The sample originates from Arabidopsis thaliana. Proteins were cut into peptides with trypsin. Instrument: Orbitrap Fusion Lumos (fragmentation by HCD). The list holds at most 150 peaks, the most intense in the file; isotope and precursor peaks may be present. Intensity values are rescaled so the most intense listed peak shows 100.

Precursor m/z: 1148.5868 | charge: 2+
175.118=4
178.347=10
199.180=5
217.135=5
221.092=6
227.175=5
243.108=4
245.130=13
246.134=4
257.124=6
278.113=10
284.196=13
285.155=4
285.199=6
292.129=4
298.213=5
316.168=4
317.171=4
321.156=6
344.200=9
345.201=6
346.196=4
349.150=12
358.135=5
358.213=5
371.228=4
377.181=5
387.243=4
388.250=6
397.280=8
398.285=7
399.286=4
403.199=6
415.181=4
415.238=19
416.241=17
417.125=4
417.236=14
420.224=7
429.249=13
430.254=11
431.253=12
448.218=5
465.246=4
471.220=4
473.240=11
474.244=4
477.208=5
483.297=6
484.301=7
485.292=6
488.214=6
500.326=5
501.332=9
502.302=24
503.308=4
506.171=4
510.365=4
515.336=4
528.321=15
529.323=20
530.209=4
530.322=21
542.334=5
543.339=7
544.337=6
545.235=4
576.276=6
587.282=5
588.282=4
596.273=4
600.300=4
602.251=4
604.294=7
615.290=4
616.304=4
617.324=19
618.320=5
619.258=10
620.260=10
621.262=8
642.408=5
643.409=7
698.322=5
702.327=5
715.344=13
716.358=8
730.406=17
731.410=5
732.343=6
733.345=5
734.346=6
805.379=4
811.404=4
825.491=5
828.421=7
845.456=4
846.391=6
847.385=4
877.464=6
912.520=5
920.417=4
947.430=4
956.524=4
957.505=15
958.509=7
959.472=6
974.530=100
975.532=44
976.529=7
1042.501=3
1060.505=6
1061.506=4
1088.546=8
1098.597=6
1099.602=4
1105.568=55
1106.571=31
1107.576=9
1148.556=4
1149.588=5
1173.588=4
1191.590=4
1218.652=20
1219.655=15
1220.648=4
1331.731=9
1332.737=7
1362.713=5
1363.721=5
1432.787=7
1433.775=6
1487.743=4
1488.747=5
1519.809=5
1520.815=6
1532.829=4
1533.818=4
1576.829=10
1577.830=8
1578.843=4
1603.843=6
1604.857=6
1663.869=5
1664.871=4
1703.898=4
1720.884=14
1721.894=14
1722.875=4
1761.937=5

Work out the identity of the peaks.
388.250 (y3) | 502.302 (y4) | 617.324 (y5) | 730.406 (y6) | 974.530 (y8) | 1105.568 (y9) | 1218.652 (y10) | 1331.731 (y11) | 1432.787 (y12) | 1519.809 (y13) | 1576.829 (y14) | 1663.869 (y15) | 1720.884 (y16) | 377.181 (b4) | 448.218 (b5) | 576.276 (b6) | 1191.590 (b13) | 371.228 (y3-NH3) | 600.300 (y5-NH3) | 956.524 (y8-H2O) | 957.505 (y8-NH3) | 1088.546 (y9-NH3) | 615.290 (b7-H2O) | 702.327 (b8-H2O) | 947.430 (b11-H2O) | 1060.505 (b12-H2O) | 1173.588 (b13-H2O) | 420.224 (a5) | 199.180 (int. LI-CO) | 217.135 (int. IM-CO) | 221.092 (int. GY) | 227.175 (int. LI) | 243.108 (int. NQ) | 245.130 (int. IM) | 257.124 (int. GAQ) | 278.113 (int. GYG) | 292.129 (int. YGA) | 349.150 (int. GYGA) | 358.135 (int. DNQ) | 358.213 (int. LIM) | 471.220 (int. LDNQ) | 473.240 (int. PFLD) | 587.282 (int. PFLDN) | 715.344 (int. PFLDNQ) | 246.134 (int. IM+i) | 474.244 (int. PFLD+i) | 503.308 (y4+i) | 588.282 (int. PFLDN+i) | 731.410 (y6+i) | 958.509 (y8-NH3+i) | 975.532 (y8+i) | 976.529 (y8+2i) | 1061.506 (b12-H2O+i) | 1106.571 (y9+i) | 1107.576 (y9+2i) | 1219.655 (y10+i) | 1220.648 (y10+2i) | 1332.737 (y11+i) | 1520.815 (y13+i) | 1577.830 (y14+i) | 1578.843 (y14+2i) | 1664.871 (y15+i) | 1721.894 (y16+i)

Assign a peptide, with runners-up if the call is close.
1. VGYGAQGSGSTLIMPFLDNQLK: near certain

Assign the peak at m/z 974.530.
Assignment for m/z 974.530: y8, i.e. the last 8 residues (PFLDNQLK), charge 1+.

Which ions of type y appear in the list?
y3, y4, y5, y6, y8, y9, y10, y11, y12, y13, y14, y15 and y16.

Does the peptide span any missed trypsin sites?
There are none.